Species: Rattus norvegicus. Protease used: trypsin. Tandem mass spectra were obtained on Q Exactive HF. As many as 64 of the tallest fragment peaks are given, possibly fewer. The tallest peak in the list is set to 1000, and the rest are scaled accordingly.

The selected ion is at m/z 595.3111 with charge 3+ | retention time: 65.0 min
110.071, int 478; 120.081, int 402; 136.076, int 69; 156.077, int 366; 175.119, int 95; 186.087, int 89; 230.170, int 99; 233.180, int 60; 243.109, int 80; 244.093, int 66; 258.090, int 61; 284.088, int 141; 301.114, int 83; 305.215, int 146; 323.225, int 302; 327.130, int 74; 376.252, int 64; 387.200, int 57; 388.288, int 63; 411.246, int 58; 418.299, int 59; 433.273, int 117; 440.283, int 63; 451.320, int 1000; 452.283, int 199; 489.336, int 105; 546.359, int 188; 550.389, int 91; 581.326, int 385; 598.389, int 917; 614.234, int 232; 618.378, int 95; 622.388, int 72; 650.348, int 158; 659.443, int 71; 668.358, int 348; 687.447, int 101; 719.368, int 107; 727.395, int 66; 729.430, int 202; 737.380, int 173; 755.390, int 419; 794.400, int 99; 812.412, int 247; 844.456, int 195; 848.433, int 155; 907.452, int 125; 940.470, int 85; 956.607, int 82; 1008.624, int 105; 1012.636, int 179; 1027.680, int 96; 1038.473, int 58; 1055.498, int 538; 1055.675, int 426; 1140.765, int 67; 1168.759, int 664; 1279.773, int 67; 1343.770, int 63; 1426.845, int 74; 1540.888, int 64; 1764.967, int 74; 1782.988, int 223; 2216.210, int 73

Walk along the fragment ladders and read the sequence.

Charge 3+ and m/z 595.3111 put the neutral mass of the precursor at 1782.911 Da.

y series (read from the C-terminus; start 19.018, water plus a proton):
y1 451.320: +432.302 = K(+304.21)
y2 598.389: +147.069 = F
y3 729.430: +131.041 = M
y4 844.456: +115.026 = D
Interval from the last y ion to the full peptide (MH+): 939.46 = a stretch that the mass alone does not identify

b series, N-terminal residue first, counted from a proton (1.007):
b1 452.283: +451.276 = F with the terminal +304.21
b2 581.326: +129.043 = E
b3 668.358: +87.032 = S
b4 755.390: +87.032 = S
b5 812.412: +57.022 = G
b6 940.470: +128.058 = Q
b7 1055.498: +115.028 = D
Last b ion to MH+ minus water: 710.41 = a stretch that the mass alone does not identify

We match the spectrum to [TMTpro]-FESSGQDMFK[TMTpro], calculated mass 1782.911 Da.

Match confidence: 99%
Interpreted peaks: immonium F at 120.081, int(GQ) at 186.087, int(QD) at 244.093, int(GQD) at 301.114, intact tag at 305.215, y1 at 451.320, b1 at 452.283, b2 at 581.326, y2 at 598.389, b3-H2O at 650.348, b3 at 668.358, a4 at 727.395, y3 at 729.430, b4-H2O at 737.380, b4 at 755.390, b5-H2O at 794.400, b5 at 812.412, y4 at 844.456, b6 at 940.470, b7-NH3 at 1038.473, b7 at 1055.498